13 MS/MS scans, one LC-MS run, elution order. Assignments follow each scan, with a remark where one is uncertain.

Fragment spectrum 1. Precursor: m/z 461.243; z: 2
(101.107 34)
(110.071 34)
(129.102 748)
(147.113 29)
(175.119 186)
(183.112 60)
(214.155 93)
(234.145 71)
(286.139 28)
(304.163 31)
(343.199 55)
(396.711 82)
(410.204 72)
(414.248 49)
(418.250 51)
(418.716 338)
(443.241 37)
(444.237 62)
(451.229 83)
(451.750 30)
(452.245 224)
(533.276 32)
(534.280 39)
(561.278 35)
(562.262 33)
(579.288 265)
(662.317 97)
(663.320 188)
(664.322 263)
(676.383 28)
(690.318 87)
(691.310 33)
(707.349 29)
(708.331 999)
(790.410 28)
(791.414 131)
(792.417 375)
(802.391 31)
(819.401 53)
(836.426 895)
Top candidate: unassigned

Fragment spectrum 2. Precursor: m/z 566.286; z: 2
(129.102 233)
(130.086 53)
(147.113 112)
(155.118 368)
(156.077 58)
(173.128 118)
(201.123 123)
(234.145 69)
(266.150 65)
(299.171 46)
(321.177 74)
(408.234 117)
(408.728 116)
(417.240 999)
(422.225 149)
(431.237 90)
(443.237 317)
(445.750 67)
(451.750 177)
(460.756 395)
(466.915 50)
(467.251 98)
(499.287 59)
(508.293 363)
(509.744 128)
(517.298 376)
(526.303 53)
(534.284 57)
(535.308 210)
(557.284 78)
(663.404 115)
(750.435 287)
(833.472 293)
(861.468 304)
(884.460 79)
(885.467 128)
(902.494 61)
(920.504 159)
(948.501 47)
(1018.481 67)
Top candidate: KSMVCGHLEK
Estimated probability: 0.35
Other candidates: another sequence or form - 0.65
Peak identities: y4-H2O 508.293 | y1-H2O 129.102 | y1 147.113 | prec-H2O²⁺ 557.284 | y4 526.303 | y1-NH3 130.086

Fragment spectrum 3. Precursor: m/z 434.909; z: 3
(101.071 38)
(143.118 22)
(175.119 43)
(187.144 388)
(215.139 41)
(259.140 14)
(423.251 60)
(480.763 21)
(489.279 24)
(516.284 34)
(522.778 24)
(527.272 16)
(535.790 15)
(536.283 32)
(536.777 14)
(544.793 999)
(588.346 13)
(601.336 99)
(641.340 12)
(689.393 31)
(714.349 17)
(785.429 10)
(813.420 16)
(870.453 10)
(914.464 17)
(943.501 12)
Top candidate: TLGADRTVNVTR
Estimated probability: 0.99
Peak identities: y10²⁺ 544.793 | a2 187.144 | y11²⁺ 601.336 | y7²⁺ 423.251 | y1 175.119 | b2 215.139 | y9²⁺ 516.284 | y10-NH3²⁺ 536.283 | y6 689.393 | y4 489.279 | y8²⁺ 480.763 | y10-H2O²⁺ 535.790 | y2-NH3 259.140 | y5 588.346 | y8-NH3 943.501

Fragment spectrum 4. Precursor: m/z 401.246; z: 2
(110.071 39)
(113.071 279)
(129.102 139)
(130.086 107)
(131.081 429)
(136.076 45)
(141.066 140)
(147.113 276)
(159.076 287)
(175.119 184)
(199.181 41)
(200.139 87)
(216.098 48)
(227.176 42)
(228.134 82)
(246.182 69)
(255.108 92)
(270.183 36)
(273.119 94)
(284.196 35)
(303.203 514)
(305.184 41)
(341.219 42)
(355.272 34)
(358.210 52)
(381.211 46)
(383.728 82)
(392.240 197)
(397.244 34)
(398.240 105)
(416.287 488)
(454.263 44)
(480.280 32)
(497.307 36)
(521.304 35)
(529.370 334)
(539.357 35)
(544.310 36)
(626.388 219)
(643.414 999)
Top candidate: no peptide assigned

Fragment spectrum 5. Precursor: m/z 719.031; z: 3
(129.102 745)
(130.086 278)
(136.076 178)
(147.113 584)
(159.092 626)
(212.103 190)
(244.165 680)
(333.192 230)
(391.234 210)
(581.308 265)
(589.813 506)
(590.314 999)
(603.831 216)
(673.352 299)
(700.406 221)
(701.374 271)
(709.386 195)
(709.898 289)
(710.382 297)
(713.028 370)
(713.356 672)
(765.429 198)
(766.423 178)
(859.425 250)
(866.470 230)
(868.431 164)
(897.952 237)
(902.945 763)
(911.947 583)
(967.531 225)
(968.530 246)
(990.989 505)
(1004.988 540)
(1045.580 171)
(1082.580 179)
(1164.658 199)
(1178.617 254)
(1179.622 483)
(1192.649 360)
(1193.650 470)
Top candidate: KRFGAASGGIREDSICSSWK
Estimated probability: 0.60
Other candidates: another sequence or form - 0.40
Peak identities: b18-H2O²⁺ 902.945 | y1-H2O 129.102 | prec-NH3³⁺ 713.356 | immonium W 159.092 | y1 147.113 | b18²⁺ 911.947 | b19²⁺ 1004.988 | prec-H2O³⁺ 713.028 | b13²⁺ 673.352 | y1-NH3 130.086 | b7-NH3 701.374 | b17-H2O²⁺ 859.425 | y2 333.192 | b17²⁺ 868.431

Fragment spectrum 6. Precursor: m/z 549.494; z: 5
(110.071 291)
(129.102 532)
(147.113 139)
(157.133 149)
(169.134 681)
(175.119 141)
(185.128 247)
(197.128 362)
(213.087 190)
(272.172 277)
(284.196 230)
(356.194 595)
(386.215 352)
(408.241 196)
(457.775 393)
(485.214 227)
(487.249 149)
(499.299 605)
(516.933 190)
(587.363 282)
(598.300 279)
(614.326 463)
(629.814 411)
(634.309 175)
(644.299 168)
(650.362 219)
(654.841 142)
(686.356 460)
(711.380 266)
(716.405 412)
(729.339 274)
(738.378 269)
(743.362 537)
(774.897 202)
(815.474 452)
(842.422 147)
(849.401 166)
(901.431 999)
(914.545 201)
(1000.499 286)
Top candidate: KLGFKGLAENHPAYERGNIQMELK
Estimated probability: 0.60
Other candidates: another sequence or form - 0.40
Peak identities: y1-H2O 129.102 | immonium H 110.071 | y17²⁺ 1000.499 | y13²⁺ 774.897 | y13³⁺ 516.933 | y1 147.113
Further peaks fit a co-eluting peptide: FAHEIMLAAKSGGGDPDLNPR/4 at m/z 549.78, with y1 175.119 | y2 272.172 | y3 386.215 | b4 485.214 | y4 499.299 | b5 598.300 | y5 614.326 | y6 711.380 | b6 729.339 | b7 842.422

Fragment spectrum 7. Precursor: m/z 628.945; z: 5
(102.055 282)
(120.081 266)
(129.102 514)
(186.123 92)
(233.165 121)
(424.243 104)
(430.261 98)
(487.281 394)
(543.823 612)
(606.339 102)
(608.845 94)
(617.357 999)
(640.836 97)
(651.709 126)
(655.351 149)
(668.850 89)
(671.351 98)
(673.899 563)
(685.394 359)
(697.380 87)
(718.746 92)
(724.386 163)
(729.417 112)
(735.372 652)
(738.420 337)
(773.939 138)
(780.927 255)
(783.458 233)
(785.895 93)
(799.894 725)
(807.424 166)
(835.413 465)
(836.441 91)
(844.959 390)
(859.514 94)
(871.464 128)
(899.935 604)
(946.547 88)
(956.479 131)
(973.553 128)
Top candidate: DGKIWATDTVTTTGKPAALTLKPDRNEIK
Estimated probability: 0.60
Other candidates: another sequence or form - 0.40
Peak identities: y1-H2O 129.102 | y19³⁺ 685.394 | immonium E 102.055 | y14²⁺ 783.458 | y7 871.464 | y18³⁺ 651.709 | b6 671.351

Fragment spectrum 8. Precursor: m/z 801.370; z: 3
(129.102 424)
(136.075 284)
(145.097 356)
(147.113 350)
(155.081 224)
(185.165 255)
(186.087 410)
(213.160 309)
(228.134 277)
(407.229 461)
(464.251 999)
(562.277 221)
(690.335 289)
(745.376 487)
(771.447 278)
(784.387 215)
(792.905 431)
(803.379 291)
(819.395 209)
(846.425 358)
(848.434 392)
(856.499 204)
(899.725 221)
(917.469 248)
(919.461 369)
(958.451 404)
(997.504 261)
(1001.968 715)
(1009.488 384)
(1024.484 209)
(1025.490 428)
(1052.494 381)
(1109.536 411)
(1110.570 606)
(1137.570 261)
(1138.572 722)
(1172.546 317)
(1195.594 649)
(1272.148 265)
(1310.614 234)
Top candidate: ANNTSSNLYQHYYGVQAAMNR
Estimated probability: 0.90
Peak identities: b2 186.087 | y9 1009.488 | y8 846.425 | y10 1172.546 | y6 690.335 | immonium Y 136.075 | y5 562.277
Further peaks fit a co-eluting peptide: GYRVEFNSAIGPYK/2 at m/z 800.92, with y1 147.113 | y3 407.229 | y4 464.251 | b9 1024.484 | b10 1137.570

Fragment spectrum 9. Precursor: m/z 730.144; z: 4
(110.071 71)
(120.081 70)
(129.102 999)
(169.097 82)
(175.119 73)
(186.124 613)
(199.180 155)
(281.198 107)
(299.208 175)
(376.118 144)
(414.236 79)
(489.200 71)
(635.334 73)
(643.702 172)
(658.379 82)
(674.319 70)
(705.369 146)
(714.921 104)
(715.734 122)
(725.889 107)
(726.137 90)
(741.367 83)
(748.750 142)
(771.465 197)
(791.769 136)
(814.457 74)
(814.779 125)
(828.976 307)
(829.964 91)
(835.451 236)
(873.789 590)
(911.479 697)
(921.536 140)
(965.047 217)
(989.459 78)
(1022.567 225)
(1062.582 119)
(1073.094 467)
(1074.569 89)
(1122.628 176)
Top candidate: GKIDMEVTDSGKDLLIIREVPYGVNR
Estimated probability: 0.99
Peak identities: y24³⁺ 911.479 | b2 186.124 | y23³⁺ 873.789 | y19²⁺ 1073.094 | y14²⁺ 828.976 | y22³⁺ 835.451 | y18²⁺ 1022.567 | y17²⁺ 965.047 | y13²⁺ 771.465 | y20²⁺ 1122.628 | b3 299.208 | y17³⁺ 643.702 | y6 705.369 | internal-DME 376.118 | y20³⁺ 748.750 | y16²⁺ 921.536 | y21³⁺ 791.769 | y19³⁺ 715.734 | b3-H2O 281.198 | prec-NH3⁴⁺ 725.889 | y12²⁺ 714.921 | prec-NH3⁴⁺ iso1 726.137 | b2-NH3 169.097 | y11²⁺ 658.379 | b4 414.236 | b9 989.459 | y1 175.119 | internal-IDME 489.200 | b6 674.319

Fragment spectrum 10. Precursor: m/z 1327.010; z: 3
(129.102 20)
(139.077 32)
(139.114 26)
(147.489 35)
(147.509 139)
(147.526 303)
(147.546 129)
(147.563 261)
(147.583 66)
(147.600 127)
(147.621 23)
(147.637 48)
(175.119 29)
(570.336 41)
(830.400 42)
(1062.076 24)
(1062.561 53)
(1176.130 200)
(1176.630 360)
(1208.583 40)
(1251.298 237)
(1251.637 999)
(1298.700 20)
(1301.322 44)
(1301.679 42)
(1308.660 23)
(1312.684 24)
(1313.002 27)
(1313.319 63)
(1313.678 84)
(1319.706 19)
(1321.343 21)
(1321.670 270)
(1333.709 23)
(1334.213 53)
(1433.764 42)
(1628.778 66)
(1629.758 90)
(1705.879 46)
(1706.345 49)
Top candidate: LDGKRPVLASNAVGGESALRLMDMLAPGGSMVTYGAMSR
Estimated probability: 0.60
Other candidates: another sequence or form - 0.40
Peak identities: b23²⁺ iso1 1176.630 | b23²⁺ 1176.130 | b26²⁺ iso1 1334.213 | b18-NH3 1705.879 | b5 570.336 | y1 175.119 | b26²⁺ 1333.709

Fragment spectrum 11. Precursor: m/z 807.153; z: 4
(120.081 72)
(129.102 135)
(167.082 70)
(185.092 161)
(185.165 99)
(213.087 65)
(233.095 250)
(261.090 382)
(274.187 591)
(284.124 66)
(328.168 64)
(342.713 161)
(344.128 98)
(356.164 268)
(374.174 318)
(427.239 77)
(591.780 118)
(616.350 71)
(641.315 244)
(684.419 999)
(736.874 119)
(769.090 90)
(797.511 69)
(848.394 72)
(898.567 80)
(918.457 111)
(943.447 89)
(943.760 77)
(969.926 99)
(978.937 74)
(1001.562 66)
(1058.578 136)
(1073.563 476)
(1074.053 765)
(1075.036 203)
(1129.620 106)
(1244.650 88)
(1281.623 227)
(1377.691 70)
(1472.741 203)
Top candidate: EMLVPDAYEGHGQKVVPMDAGCTIPWRLI
Estimated probability: 0.90
Peak identities: y5 684.419 | b2 261.090 | b3 374.174 | b3-H2O 356.164 | a2 233.095 | y13 1472.741 | internal-PD-CO 185.092 | y5²⁺ 342.713 | y9 1058.578 | y13²⁺ 736.874 | y25³⁺ 918.457 | y10 1129.620 | internal-PMD 344.128 | y11 1244.650 | internal-VVPM 427.239 | y6 797.511 | internal-PDA 284.124 | y8 1001.562 | internal-PD 213.087 | internal-VPM 328.168

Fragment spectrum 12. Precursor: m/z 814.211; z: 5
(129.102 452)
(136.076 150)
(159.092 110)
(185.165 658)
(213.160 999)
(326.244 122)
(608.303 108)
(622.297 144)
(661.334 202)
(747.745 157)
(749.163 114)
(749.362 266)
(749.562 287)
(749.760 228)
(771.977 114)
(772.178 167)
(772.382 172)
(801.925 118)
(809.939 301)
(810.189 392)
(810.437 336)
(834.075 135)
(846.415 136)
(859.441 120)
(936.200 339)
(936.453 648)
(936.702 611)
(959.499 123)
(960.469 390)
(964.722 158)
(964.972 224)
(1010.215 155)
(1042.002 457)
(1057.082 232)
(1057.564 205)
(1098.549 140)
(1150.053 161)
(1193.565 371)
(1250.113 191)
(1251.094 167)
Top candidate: LVIPMNEGPFGKWVISCIYSDDGGKSWKLGQPTANMK
Estimated probability: 0.90
Peak identities: b2 213.160 | a2 185.165 | y19²⁺ 1042.002 | y1-H2O 129.102 | y18²⁺ 960.469 | y22²⁺ 1193.565 | y34⁵⁺ iso2 749.562 | y34⁵⁺ iso1 749.362 | y34⁵⁺ iso3 749.760 | y6 661.334 | y23²⁺ 1250.113 | y21²⁺ 1150.053 | immonium Y 136.076 | y8 846.415 | y9 959.499 | b3 326.244 | y16²⁺ 859.441 | y15²⁺ 801.925 | y34⁵⁺ 749.163 | immonium W 159.092

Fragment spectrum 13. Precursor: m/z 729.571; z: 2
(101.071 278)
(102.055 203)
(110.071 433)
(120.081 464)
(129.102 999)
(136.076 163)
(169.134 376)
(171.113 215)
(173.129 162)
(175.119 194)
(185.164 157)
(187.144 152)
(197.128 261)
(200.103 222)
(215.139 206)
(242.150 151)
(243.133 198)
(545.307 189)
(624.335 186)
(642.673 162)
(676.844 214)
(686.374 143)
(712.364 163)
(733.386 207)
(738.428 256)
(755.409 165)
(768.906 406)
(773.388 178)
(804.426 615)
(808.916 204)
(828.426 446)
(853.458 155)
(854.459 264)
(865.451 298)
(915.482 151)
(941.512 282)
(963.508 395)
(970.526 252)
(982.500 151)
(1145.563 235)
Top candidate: no peptide assigned

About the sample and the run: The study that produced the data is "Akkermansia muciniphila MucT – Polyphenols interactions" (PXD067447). Sample organism: Akkermansia muciniphila ATCC BAA-835. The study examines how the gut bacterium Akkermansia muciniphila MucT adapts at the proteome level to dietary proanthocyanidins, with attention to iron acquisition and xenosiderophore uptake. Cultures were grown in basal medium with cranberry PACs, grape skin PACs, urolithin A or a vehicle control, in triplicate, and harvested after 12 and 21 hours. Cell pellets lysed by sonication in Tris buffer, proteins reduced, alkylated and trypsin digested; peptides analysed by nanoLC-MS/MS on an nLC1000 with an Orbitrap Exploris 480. Sample details: strain: MucT (ATCC BAA-835); material: cells; medium: basal medium; treatment: vehicle control; time: 21 h. Peptides were generated by digestion with trypsin. Instrument used: Orbitrap Exploris 480. Fragmentation used: HCD.